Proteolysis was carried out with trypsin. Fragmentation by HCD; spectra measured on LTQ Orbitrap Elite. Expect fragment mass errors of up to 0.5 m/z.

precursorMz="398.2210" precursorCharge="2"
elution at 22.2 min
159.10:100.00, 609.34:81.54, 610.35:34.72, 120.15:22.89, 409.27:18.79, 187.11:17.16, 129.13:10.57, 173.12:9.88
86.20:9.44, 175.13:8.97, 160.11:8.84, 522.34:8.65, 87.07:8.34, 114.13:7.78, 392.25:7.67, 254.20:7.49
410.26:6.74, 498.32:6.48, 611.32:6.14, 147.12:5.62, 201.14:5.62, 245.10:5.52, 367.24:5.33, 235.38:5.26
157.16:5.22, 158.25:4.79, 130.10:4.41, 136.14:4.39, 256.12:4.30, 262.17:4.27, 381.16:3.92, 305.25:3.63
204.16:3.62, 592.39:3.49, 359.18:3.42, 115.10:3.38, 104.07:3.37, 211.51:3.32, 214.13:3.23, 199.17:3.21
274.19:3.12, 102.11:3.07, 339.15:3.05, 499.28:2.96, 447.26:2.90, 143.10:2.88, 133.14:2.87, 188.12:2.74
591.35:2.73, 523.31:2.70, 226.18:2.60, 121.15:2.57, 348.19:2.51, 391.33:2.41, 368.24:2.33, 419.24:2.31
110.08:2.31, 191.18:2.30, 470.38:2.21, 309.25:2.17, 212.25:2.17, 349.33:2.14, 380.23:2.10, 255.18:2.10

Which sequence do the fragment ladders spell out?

Charge 2+ and m/z 398.2210 put the neutral mass of the precursor at 794.427 Da.

In the y series, reading runs from the C-terminus and begins at water plus a proton (19.018):
y1 175.13: +156.11 = R
y2 262.17: +87.04 = S
y3 409.27: +147.10 = F
y4 522.34: +113.07 = L/I
y5 609.34: +87.00 = S
Gap from the last y ion to MH+: 186.09 = a gap (could be W, or A + D, or E + G, or S + V, in either order)

b series (read from the N-terminus; start 1.007, a proton):
b ion 187.11: +186.10 = a gap (could be W, or A + D, or E + G, or S + V, in either order)
b ion 274.19: +87.08 = S

These singly charged ions give only part of the sequence: <gap 186.10>SLFSR. Any L could be I.

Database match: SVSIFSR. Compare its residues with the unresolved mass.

SV weighs 186.100, for the gap of 186.10.
The peptide's calculated mass is 794.429 Da.

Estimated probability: 0.99
Fragment ions:
ion	m/z
immonium L/I	86.20
immonium F	120.15
y1-H2O	157.16
a2	159.10
y1	175.13
b2	187.11
y2-NH3	245.10
b3-H2O	256.12
y2	262.17
b3	274.19
y3-NH3	392.25
y3	409.27
y3 isotope	410.26
y4	522.34
y4 isotope	523.31
y5-H2O	591.35
y5	609.34
y5 isotope	610.35